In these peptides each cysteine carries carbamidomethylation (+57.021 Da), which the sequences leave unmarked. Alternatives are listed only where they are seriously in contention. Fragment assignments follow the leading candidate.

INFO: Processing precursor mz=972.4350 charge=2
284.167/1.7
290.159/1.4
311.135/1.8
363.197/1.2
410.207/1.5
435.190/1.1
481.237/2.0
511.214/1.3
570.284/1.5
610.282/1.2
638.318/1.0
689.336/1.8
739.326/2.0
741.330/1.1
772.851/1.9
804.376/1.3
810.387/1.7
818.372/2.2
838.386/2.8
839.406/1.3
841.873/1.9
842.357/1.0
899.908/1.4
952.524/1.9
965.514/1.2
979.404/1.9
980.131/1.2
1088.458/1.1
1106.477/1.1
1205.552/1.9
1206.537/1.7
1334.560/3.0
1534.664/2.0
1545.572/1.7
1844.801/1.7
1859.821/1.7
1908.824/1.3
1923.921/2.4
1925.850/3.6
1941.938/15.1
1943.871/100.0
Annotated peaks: y2 284.167, y6 689.336, y7 818.372, y9 1106.477, y10 1205.552, y11 1334.560, y13 1534.664, y15 1844.801, b3 410.207, b4 481.237, b5 610.282, b6 739.326, b7 838.386, y9-H2O 1088.458
Proposed sequence: VYFAEEVQCEGNSFHK - very likely
Modified residues: only the fixed ones
Formula: C86H122N22O28S
Calculated mass: 1942.8520 Da
Cleavages seen: 9 of 15
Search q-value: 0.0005
Protein: Cysteine and glycine-rich protein 1 (Csrp1, P97315)
Position in protein: 17-32
Species: Mus musculus
Termini: one end was not made by the enzyme
Residues the ladder does not order: Y2-F3, Q8-C9, G11-F14, H15-K16

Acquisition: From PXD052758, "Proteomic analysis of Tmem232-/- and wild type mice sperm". The origin of the sample is Mus musculus. Conditions of this sample: material: sperm from caudal epididymis; time: 8 weeks old; multiplexed genotypes: Tmem232 knockout and wild type. Proteolytic enzyme: trypsin. Data acquired on timsTOF Pro. Fragment peaks have been charge-reduced to 1+ wherever their charge could be determined.